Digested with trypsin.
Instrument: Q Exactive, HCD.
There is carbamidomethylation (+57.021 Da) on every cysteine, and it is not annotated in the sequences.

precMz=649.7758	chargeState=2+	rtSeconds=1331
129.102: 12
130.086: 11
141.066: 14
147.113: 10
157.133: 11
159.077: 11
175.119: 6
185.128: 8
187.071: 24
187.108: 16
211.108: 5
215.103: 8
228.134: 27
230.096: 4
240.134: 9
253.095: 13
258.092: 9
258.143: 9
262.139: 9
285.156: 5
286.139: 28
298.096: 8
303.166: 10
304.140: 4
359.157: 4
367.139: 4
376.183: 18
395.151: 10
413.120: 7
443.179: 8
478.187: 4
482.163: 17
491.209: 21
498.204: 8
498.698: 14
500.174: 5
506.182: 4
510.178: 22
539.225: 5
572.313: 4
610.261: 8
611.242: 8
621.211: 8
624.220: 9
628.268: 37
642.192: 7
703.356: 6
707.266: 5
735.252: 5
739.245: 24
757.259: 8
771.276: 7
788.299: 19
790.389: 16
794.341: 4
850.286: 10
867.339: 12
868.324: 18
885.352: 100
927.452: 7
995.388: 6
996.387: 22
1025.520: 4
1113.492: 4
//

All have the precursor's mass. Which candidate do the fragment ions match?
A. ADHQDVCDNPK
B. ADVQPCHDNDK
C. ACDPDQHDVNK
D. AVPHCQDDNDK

Option B: ADVQPCHDNDK. Series b and y, matched ions: 2 for A, 10 for B, 1 for C and 4 for D.

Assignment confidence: 0.99
Fragment annotation:
147.113	y(1)+
262.139	y(2)+
376.183	y(3)+
491.209	y(4)+
628.268	y(5)+
788.299	y(6)+
885.352	y(7)+
443.179	y(7)++
187.071	b(2)+
286.139	b(3)+
129.102	y(1)-H2O+
130.086	y(1)-NH3+
359.157	y(3)-NH3+
610.261	y(5)-H2O+
611.242	y(5)-NH3+
771.276	y(6)-NH3+
867.339	y(7)-H2O+
868.324	y(7)-NH3+
996.387	y(8)-NH3+
498.204	y(8)-H2O++
498.698	y(8)-NH3++
159.077	a(2)+
258.143	a(3)+
187.108	int(DV-CO)
215.103	int(DV)
228.134	int(VQ)
230.096	int(PC-CO)
253.095	int(HD)
258.092	int(PC)
298.096	int(CH)
395.151	int(PCH)
413.120	int(CHD)
482.163	int(HDND)
510.178	int(PCHD)
624.220	int(PCHDN)
739.245	int(PCHDND)